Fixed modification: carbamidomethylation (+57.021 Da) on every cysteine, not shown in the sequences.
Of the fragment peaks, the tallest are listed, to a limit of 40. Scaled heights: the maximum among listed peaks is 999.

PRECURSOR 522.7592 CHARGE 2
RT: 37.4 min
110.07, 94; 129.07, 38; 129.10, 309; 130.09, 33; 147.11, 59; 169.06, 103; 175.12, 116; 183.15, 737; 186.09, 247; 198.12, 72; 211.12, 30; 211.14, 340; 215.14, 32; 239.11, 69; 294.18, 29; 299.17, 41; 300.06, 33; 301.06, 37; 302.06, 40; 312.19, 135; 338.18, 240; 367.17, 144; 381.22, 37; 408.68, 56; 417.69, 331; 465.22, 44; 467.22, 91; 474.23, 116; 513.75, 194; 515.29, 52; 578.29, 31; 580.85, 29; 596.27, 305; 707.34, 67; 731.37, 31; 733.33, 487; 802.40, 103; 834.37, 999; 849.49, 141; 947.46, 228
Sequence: PLTHEEYR 99%
Molecular formula: C46H69N13O15
Monoisotopic mass: 1043.5036 Da
Precursor mass error: +0.2 ppm
Share of listed intensity explained: 78%
Bonds covered: 7 of 7
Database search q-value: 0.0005
Cleavage: one end was not made by the enzyme
Ions assigned:
110.07, 94 (imm H); 129.07, 38 (none); 129.10, 309 (none); 130.09, 33 (none); 147.11, 59 (none); 169.06, 103 (none); 175.12, 116 (y1); 183.15, 737 (a2); 186.09, 247 (none); 198.12, 72 (none); 211.12, 30 (internal TH-CO); 211.14, 340 (b2); 215.14, 32 (internal LT); 239.11, 69 (internal TH); 294.18, 29 (b3-H2O); 299.17, 41 (none); 300.06, 33 (none); 301.06, 37 (none); 302.06, 40 (none); 312.19, 135 (b3); 338.18, 240 (y2); 367.17, 144 (y5++); 381.22, 37 (none); 408.68, 56 (y6-H2O++); 417.69, 331 (y6++); 465.22, 44 (y7-H2O++); 467.22, 91 (y3); 474.23, 116 (y7++); 513.75, 194 (prec-H2O++); 515.29, 52 (none); 578.29, 31 (b5); 580.85, 29 (none); 596.27, 305 (y4); 707.34, 67 (b6); 731.37, 31 (none); 733.33, 487 (y5); 802.40, 103 (none); 834.37, 999 (y6); 849.49, 141 (none); 947.46, 228 (y7)

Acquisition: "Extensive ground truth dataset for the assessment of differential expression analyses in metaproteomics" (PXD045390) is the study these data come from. Enzyme: trypsin. Tandem mass spectra were obtained on Orbitrap Exploris 480 by means of HCD fragmentation.